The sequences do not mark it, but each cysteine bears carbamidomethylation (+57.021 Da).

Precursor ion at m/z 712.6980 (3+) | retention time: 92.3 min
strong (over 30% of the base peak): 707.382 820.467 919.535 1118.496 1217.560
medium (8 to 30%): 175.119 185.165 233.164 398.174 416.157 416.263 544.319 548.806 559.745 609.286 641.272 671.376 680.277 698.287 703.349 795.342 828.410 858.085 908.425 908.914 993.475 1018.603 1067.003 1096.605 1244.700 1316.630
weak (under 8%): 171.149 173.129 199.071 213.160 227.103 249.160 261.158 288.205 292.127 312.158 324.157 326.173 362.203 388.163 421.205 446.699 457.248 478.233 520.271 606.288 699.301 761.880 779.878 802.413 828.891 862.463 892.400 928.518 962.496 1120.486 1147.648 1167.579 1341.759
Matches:
1. TGPCPQGPPPEVVIYQQLR (99%)
PTMs: only the fixed ones
Formula: C95H150N26O28S
Calculated mass: 2135.0834 Da
Mass error: -5.2 ppm
Matched intensity: 64%
Bond coverage: 14 of 18
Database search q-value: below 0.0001
Protein match: Prostaglandin reductase 1 (Ptgr1, A0A8C2LI73)
Protein positions: 248-266
Species: Cricetulus griseus
Precursor neutral mass: 2135.072 Da
Order not fixed by the main ion series: T1-C4, P5-Q6
Peak assignments: 175.119 (y1+), 185.165 (int VI-CO), 213.160 (int VI), 227.103 (int PE), 288.205 (y2+), 292.127 (int YQ), 324.157 (int PPE), 326.173 (int PEV), 388.163 (a4+), 416.157 (b4+), 416.263 (y3+), 421.205 (int PPPE), 544.319 (y4+), 641.272 (b6+), 671.376 (y11++), 680.277 (b7-H2O+), 698.287 (b7+), 707.382 (y5+), 795.342 (b8+), 820.467 (y6+), 892.400 (b9+), 919.535 (y7+), 1018.603 (y8+), 1118.496 (b11+), 1147.648 (y9+), 1217.560 (b12+), 1244.700 (y10+), 1316.630 (b13+), 1341.759 (y11+)

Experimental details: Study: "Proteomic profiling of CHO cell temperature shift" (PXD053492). In terms of species, the sample is from Cricetulus griseus. Conditions of this sample: strain: CHO-K1 (monoclonal antibody producing); material: cells; medium: SFM-II; treatment: 37 °C (no shift). Digest: trypsin. Data were collected with HCD fragmentation on Orbitrap Eclipse.